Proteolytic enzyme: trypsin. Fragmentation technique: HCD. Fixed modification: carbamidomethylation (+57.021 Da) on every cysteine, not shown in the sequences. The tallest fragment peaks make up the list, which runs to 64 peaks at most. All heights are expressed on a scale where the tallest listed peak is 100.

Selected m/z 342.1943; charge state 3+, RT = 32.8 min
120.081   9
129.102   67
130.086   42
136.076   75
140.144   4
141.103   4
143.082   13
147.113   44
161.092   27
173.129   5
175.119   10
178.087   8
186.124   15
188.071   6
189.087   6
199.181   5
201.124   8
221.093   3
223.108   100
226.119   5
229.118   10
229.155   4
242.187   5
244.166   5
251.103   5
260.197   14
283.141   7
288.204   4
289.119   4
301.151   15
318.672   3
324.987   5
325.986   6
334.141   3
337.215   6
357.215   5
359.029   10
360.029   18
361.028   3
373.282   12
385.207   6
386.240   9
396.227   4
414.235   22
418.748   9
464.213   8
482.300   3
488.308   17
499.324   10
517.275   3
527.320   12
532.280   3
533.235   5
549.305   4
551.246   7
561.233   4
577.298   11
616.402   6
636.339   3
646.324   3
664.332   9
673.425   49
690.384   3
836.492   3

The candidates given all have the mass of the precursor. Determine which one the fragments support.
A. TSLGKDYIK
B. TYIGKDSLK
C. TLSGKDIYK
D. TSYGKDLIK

Final answer: D, TSYGKDLIK.

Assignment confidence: 99%
Fragment ions:
y1	147.113
y2	260.197
y3	373.282
y4	488.308
y5	616.402
y6	673.425
y6^2+	337.215
y7	836.492
y7^2+	418.748
b2	189.087
y1-H2O	129.102
y1-NH3	130.086
y2-H2O	242.187
b3-H2O	334.141
a2	161.092
int(GKD)	301.151
int(KDL)	357.215
int(GKDL)	414.235
int(YGKD)	464.213
imm(Y)	136.076